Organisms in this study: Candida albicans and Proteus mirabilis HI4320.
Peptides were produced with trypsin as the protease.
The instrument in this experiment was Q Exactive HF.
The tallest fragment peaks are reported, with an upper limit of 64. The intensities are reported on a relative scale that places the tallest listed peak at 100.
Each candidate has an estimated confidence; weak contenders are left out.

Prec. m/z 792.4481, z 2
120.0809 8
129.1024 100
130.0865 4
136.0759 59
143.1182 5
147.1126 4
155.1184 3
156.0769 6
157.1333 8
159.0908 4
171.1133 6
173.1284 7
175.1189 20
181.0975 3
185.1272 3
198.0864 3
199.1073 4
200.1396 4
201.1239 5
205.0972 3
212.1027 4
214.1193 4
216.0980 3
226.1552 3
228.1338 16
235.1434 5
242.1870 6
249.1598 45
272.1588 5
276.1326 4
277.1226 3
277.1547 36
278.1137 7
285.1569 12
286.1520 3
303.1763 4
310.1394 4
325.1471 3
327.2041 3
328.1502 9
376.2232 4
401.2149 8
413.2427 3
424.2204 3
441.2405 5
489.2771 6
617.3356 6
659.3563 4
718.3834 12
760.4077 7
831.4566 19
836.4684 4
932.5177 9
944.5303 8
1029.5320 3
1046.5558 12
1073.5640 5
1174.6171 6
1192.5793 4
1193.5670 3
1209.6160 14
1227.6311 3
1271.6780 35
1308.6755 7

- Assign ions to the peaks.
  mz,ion
157.1333,a2
159.0908,immonium W
175.1189,y1
185.1272,b2
659.3563,y5
760.4077,y6
831.4566,y7
944.5303,y8
1073.5640,y9
1174.6171,y10
1271.6780,y11

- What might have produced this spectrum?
  1. ALKPTEIATINAWR: 99%
Another precursor seems to contribute: YLVYNTLTQSVQR [z=2] - b2 277.1547, y2 303.1763, b3 376.2232, y4 489.2771, y5 617.3356, y6 718.3834, y8 932.5177, y9 1046.5558, y10 1209.6160